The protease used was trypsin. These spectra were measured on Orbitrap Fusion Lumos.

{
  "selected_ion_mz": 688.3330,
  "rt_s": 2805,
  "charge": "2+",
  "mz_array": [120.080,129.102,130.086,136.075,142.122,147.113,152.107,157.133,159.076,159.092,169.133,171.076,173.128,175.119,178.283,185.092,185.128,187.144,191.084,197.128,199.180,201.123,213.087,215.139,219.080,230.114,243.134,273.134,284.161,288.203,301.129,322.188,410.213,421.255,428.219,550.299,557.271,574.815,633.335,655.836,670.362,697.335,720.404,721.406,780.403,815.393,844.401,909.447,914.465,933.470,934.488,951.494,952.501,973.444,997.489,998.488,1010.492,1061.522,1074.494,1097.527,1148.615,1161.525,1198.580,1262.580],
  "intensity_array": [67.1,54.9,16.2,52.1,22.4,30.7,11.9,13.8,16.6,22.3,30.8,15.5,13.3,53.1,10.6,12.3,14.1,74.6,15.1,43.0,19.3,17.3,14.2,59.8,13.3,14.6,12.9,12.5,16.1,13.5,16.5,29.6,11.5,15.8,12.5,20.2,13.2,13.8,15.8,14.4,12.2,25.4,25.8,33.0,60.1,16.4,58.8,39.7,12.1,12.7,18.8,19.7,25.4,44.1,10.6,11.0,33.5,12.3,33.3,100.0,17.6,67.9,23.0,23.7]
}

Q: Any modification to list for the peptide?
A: Yes, report oxidation on M7.

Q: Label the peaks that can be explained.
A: 120.08 is imm. F, 175.12 is y1, 187.14 is a2, 197.13 is b2-H2O, 215.14 is b2, 284.16 is b3-H2O, 322.19 is y2, 421.26 is y3, 550.30 is y4, 633.34 is y5-CH4SO, 697.34 is y5, 780.40 is y6-CH4SO, 844.40 is y6, 909.45 is y7-CH4SO, 973.44 is y7, 1010.49 is y8-CH4SO, 1074.49 is y8, 1097.53 is y9-CH4SO, 1161.53 is y9, 1198.58 is y10-CH4SO, 1262.58 is y10

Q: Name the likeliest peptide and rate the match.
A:
* LTSTEFM(+15.99)EVFR [0.99]